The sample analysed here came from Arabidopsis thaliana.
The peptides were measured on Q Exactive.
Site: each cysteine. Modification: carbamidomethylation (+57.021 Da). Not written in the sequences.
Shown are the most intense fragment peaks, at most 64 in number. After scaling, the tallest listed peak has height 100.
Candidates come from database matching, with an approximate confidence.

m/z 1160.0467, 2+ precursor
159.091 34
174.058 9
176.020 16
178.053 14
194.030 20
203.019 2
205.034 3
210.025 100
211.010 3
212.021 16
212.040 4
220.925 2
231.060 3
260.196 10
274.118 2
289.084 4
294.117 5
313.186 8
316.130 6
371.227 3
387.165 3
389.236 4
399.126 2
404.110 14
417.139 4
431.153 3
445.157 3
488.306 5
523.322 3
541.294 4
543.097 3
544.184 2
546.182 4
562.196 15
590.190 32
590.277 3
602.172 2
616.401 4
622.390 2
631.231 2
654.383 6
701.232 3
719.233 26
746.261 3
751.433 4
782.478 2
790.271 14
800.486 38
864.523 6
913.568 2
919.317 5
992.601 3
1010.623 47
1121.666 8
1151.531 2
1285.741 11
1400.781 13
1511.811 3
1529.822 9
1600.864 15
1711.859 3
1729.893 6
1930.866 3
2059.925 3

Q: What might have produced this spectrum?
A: (+42.01)-MDDWEAEDFQPLPSKVELK
Confidence in the match: 99%

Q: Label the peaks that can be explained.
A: 1010.623: y9, 800.486: y7, 159.091: immonium W, 590.190: b4, 719.233: b5, 562.196: a4, 1600.864: y14, 404.110: b3, 790.271: b6, 1400.781: y12, 1285.741: y11, 260.196: y2, 1529.822: y13, 174.058: b1, 1121.666: y10-NH3, 313.186: int. PSK, 316.130: int. WE, 1729.893: y15, 654.383: int. PSKVEL, 488.306: y4, 919.317: b7, 389.236: y3, 546.182: int. DDWE, 541.294: int. PSKVE, 289.084: b2, 616.401: y5, 417.139: int. DDW, 387.165: int. WEA, 1511.811: y13-H2O, 431.153: int. DWE, 371.227: y3-H2O, 231.060: int. DD, 992.601: y9-H2O, 701.232: b5-H2O, 445.157: int. EAED, 523.322: int. PLPSK, 1930.866: b16, 622.390: int. PLPSKV, 782.478: y7-H2O, 913.568: y8, 1151.531: precursor-NH3²⁺